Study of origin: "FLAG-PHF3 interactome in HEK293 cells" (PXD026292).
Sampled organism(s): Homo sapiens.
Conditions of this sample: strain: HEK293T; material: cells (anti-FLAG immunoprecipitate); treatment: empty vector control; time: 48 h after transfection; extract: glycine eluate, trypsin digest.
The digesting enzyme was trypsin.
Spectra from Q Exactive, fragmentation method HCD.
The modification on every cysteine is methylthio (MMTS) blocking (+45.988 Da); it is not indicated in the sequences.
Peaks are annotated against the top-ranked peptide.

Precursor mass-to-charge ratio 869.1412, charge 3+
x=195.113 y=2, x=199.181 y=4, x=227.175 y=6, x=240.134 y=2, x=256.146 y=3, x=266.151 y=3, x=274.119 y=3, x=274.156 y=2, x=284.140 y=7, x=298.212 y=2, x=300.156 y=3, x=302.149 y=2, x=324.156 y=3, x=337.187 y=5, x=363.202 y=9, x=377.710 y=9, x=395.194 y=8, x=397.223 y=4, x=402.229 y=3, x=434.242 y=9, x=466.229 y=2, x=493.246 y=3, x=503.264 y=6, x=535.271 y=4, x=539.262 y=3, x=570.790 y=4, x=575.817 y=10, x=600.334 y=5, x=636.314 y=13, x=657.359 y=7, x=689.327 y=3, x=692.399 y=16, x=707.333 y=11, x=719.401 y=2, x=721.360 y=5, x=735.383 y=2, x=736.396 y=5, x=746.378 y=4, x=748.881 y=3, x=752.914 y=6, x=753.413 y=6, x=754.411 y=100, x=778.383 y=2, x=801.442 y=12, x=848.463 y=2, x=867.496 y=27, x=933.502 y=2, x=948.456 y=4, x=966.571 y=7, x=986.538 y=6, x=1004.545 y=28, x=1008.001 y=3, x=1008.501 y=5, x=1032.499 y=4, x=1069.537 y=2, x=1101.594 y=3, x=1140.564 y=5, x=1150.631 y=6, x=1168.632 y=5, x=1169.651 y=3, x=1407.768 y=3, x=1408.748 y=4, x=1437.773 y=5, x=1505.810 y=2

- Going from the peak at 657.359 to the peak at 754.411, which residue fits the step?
  Delta = 97.052; match: proline (P) (residue mass 97.053).

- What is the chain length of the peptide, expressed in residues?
  27 residues long.

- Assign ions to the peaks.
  [(195.113, "PP internal"), (199.181, "a2"), (227.175, "b2"), (240.134, "PAA internal"), (266.151, "APP internal"), (274.119, "AW[Oxidation] internal"), (274.156, "W[Oxidation]V-CO internal"), (298.212, "b3"), (300.156, "PTT internal"), (302.149, "W[Oxidation]V internal"), (324.156, "PPE internal"), (337.187, "PPAA internal"), (363.202, "APPP internal"), (377.710, "y8^2"), (395.194, "APPE internal"), (402.229, "y4"), (434.242, "PPPAA internal"), (539.262, "PPAAW[Oxidation] internal"), (575.817, "y11-H2O^2"), (600.334, "y6"), (636.314, "PPPAAW[Oxidation] internal"), (657.359, "y7"), (692.399, "b7"), (736.396, "y8-H2O"), (752.914, "y15^2"), (753.413, "y15^2 M+1"), (754.411, "y8"), (801.442, "y16^2"), (867.496, "y9"), (933.502, "b10"), (966.571, "y10"), (986.538, "b11-H2O"), (1004.545, "b11"), (1101.594, "b12"), (1150.631, "y11-H2O"), (1168.632, "y11"), (1407.768, "y14"), (1437.773, "b16")]

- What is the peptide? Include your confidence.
  1. LLAPPEAPGSAPPPAAW[Oxidation]VIPGPTTGPK, probability 0.90